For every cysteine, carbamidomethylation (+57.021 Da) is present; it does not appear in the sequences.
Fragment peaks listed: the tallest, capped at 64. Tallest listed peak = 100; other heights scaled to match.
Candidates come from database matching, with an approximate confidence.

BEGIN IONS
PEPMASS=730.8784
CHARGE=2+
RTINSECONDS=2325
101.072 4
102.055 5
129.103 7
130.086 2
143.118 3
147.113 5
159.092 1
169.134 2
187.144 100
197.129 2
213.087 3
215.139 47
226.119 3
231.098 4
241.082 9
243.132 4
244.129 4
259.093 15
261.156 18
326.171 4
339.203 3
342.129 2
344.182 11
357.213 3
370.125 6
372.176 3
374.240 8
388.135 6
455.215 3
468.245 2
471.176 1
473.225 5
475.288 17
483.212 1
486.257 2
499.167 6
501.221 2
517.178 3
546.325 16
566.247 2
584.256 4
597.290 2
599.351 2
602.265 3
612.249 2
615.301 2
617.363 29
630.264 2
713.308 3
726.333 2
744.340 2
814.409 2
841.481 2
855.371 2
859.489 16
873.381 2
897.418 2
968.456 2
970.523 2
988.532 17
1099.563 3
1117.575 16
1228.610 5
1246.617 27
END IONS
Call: TLEEEEIAATINK (0.99)
Modifications: none
Elemental formula: C62H105N15O25
Calculated monoisotopic mass: 1459.7406 Da
Share of listed intensity explained: 89%
Bonds covered: 10 of 12
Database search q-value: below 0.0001
Taxon: Photorhabdus laumondii
Neutral mass: 1459.742 Da
Ions assigned: 187.144 a2, 215.139 b2, 617.363 y6, 1246.617 y11, 261.156 y2, 475.288 y4, 988.532 y9, 1117.575 y10, 546.325 y5, 859.489 y8, 259.093 internal EE, 344.182 b3, 241.082 internal EE-18, 374.240 y3, 129.103 y1-18, 388.135 internal EEE, 370.125 internal EEE-18, 147.113 y1, 473.225 b4, 1228.610 y11-18, 102.055 imm E, 244.129 y2-17, 243.132 internal LE, 231.098 internal EE-28, 584.256 b5-18, 326.171 b3-18, 455.215 b4-18, 602.265 b5, 1099.563 y10-18, 517.178 internal EEEE, 372.176 internal LEE, 357.213 y3-17, 197.129 b2-18, 970.523 y9-18, 501.221 internal LEEE, 615.301 y11-17^2, 486.257 y9-17^2, 841.481 y8-18, 968.456 b9-18, 599.351 y6-18, 130.086 y1-17, 897.418 b8-18

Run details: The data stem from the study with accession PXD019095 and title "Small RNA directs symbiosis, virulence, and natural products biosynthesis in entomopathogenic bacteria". Sample species: Photorhabdus laumondii. The protease here was trypsin. The instrument in this experiment was Q Exactive.